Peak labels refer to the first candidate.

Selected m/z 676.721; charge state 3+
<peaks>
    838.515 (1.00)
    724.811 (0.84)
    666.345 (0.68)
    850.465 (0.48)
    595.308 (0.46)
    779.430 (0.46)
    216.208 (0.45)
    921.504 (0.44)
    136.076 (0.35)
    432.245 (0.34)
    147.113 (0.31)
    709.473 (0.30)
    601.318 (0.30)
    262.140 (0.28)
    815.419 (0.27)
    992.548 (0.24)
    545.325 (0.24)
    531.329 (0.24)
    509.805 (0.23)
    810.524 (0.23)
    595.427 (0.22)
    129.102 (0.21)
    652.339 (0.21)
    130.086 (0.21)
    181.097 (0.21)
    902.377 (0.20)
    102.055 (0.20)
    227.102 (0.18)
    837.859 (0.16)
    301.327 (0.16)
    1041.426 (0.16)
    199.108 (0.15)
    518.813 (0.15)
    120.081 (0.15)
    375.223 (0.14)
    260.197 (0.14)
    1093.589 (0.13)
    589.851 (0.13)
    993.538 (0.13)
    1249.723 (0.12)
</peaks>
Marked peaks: b7 at 838.515 | y6 at 666.345 | y8 at 850.465 | y5 at 595.308 | y7 at 779.430 | y9 at 921.504 | immonium Y at 136.076 | y4 at 432.245 | y1 at 147.113 | b6 at 709.473 | y2 at 262.140 | y10 at 992.548 | b10-H2O++ at 545.325 | b9-H2O++ at 509.805 | a7 at 810.524 | b5 at 595.427 | y1-H2O at 129.102 | y1-NH3 at 130.086 | internal PT-H2O at 181.097 | immonium E at 102.055 | internal EP at 227.102 | internal PT at 199.108 | b9++ at 518.813 | y3 at 375.223 | y11 at 1093.589 | b11++ at 589.851 | b12 at 1249.723
Proposed peptide: VLRIINEPTAAAIAYGLDK
Conf.: 0.99
Mods: none | Elemental formula: C92H154N24O27 | Theoretical neutral mass: 2027.1415 Da | Explained intensity: 70% | Backbone bonds with an ion: 14 of 18 | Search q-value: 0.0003 | Measured neutral mass: 2027.141 Da | Order not shown by the fragments: V1-I5

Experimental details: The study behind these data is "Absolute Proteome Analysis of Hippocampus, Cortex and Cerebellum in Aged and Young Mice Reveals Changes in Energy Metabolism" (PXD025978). Sample organism: Mus musculus. Recorded for this sample: strain: C57BL/10J; extract: SDS lysate, MED FASP LysC and trypsin digest. Digest: trypsin. Mass spectrometer Q Exactive HF, fragmentation HCD.